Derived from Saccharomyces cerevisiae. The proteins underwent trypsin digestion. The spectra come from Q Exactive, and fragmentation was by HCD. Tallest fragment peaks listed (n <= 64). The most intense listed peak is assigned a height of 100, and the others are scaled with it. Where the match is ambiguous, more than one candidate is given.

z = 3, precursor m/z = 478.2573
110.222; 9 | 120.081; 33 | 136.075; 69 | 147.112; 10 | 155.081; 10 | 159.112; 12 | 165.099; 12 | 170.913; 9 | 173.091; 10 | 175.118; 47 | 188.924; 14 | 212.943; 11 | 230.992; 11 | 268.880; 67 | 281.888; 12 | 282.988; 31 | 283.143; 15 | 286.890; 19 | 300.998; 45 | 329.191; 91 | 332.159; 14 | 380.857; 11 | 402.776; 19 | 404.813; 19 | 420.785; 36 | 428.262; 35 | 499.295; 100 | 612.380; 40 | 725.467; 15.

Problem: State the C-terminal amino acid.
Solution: The residue is arginine (R).

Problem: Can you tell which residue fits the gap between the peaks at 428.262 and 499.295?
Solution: Gap: 71.033 | Match: alanine (A) | Residue mass: 71.037

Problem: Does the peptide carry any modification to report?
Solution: No, none.

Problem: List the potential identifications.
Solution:
  YFNDAPLLAVPGR (99%)

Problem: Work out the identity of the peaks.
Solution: y1 175.118, y3 329.191, y3(2+) 165.099, y4 428.262, y5 499.295, y6 612.380, y7 725.467, a2 283.143, internal PG 155.081, immonium F 120.081, immonium Y 136.075

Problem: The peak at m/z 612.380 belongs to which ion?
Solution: m/z 612.380 corresponds to y6, i.e. the last 6 residues (LAVPGR), charge 1+.

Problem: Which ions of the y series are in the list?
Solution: y1, y3, y4, y5, y6 and y7.

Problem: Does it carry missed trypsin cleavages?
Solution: No site was missed.

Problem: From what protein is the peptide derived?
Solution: Pre-mRNA-splicing factor ATP-dependent RNA helicase PRP43 (PRP43, P53131), residues 258 to 270.